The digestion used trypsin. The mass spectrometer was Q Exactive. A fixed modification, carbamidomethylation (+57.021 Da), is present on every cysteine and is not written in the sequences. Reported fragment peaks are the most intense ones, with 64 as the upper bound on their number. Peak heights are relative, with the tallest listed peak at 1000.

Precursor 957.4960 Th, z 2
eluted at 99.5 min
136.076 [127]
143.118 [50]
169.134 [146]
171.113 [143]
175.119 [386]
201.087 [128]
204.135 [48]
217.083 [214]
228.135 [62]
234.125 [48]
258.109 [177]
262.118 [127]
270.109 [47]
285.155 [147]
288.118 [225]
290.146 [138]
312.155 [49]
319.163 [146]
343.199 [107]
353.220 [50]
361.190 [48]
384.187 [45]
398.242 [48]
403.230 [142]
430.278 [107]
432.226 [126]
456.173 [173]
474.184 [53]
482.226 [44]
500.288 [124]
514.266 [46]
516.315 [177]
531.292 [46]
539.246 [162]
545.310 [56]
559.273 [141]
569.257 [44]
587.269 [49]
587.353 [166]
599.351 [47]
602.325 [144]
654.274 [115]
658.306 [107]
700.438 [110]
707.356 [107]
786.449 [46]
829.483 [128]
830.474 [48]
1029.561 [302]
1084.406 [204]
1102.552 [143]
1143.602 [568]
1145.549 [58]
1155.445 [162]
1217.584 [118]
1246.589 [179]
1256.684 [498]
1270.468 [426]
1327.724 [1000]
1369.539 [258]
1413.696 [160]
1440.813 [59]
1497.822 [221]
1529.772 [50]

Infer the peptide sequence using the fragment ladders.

Taking the precursor at m/z 957.4960 with its charge of 2+, we get a neutral mass of 1912.977 Da.

Reading the y ions from the C-terminus, with water plus a proton (19.018) as the start:
y1 175.119: +156.101 = R
y2 290.146: +115.027 = D
y3 403.230: +113.084 = L/I
y4 516.315: +113.085 = L/I
y5 587.353: +71.038 = A
y6 700.438: +113.085 = L/I
y7 829.483: +129.045 = E
y9 1029.561: +200.078 = a gap that may be A + E (this step gives no order)
y10 1143.602: +114.041 = N
y11 1256.684: +113.082 = L/I
y12 1327.724: +71.040 = A
y13 1440.813: +113.089 = L/I
y14 1497.822: +57.009 = G
Step from the final y ion to the whole peptide (MH+): 416.16 = an open gap

The b ladder begins at 1.007 (a proton) and is read from the N-terminus:
b2 217.083: +216.076 = a gap that may be D + T, or E + S (this step gives no order)
b3 288.118: +71.035 = A
b ion 474.184: +186.066 = a gap that may be W, or A + D, or E + G (this step gives no order)
b ion 587.269: +113.085 = L/I
b ion 658.306: +71.037 = A

b 288.118 plus y 1497.822 differs from the neutral mass plus two protons by 129.05 = E

What the steps support is [216.076]AEGLALN[200.078]ELALLDR; they leave the rest open. Read L as L or I.

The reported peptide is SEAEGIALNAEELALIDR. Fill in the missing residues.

SE weighs 216.075, for the gap of 216.076.
AE weighs 200.080, for the gap of 200.078.
The whole peptide comes to 1912.974 Da, against 1912.977 measured.

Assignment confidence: 99%
Marked peaks: 1327.724 is y(12), 1143.602 is y(10), 1256.684 is y(11), 175.119 is y(1), 1029.561 is y(9), 288.118 is b(3), 1497.822 is y(14), 217.083 is b(2), 258.109 is internal AEG, 516.315 is y(4), 456.173 is b(5)-H2O, 587.353 is y(5), 403.230 is y(3), 559.273 is a(6), 290.146 is y(2), 201.087 is internal EA, 829.483 is y(7), 700.438 is y(6), 658.306 is b(7), 228.135 is internal LN, 1440.813 is y(13), 474.184 is b(5), 587.269 is b(6), 270.109 is b(3)-H2O, 569.257 is b(6)-H2O
Likely also present: IGLNFVDAGDEEDGYDGK, charge 2, m/z 957.42; its peaks: 171.113 is b(2), 204.135 is y(2), 319.163 is y(3), 398.242 is b(4), 482.226 is y(4), 539.246 is y(5), 545.310 is b(5), 654.274 is y(6), 1084.406 is y(10), 1155.445 is y(11), 1270.468 is y(12), 1369.539 is y(13)